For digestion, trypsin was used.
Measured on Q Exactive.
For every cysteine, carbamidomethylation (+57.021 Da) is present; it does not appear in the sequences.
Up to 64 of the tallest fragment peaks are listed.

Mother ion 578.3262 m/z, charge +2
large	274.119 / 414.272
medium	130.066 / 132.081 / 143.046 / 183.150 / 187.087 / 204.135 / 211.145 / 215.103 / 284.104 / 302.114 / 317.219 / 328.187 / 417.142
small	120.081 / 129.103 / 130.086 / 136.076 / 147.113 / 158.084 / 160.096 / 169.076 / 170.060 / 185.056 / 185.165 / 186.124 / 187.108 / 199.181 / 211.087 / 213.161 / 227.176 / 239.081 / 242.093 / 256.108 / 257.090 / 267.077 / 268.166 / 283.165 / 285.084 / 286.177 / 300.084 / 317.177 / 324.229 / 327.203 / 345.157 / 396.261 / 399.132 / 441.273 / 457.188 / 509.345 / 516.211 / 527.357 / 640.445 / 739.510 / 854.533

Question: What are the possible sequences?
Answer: DWDVLIPLGK (99%)

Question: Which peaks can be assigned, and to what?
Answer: [(147.113, "y1 +K"), (204.135, "y2 +G"), (317.219, "y3 +L"), (414.272, "y4 +P"), (527.357, "y5 +I"), (640.445, "y6 +L"), (739.510, "y7 +V"), (854.533, "y8 +D"), (302.114, "b2 +DW"), (417.142, "b3 +D"), (516.211, "b4 +V"), (129.103, "y1-H2O"), (130.086, "y1-NH3"), (186.124, "y2-H2O"), (187.108, "y2-NH3"), (396.261, "y4-H2O"), (284.104, "b2-H2O"), (399.132, "b3-H2O"), (274.119, "a2"), (183.150, "internal-IP-CO"), (185.165, "internal-VL-CO"), (199.181, "internal-LI-CO"), (211.145, "internal-IP"), (213.161, "internal-VL"), (215.103, "internal-DV"), (227.176, "internal-LI"), (268.166, "internal-PLG"), (324.229, "internal-LIP"), (328.187, "internal-DVL"), (441.273, "internal-DVLI")]

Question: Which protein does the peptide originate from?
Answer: Selenium-dependent molybdenum hydroxylase 1 (HMPREF9195_00863, A0AA87NTT9, Treponema medium), residues 252 to 261.

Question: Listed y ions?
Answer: y1, y2, y3, y4, y5, y6, y7 and y8.

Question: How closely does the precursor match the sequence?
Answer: That is an error of +3.7 ppm, since the calculated m/z is 578.3241.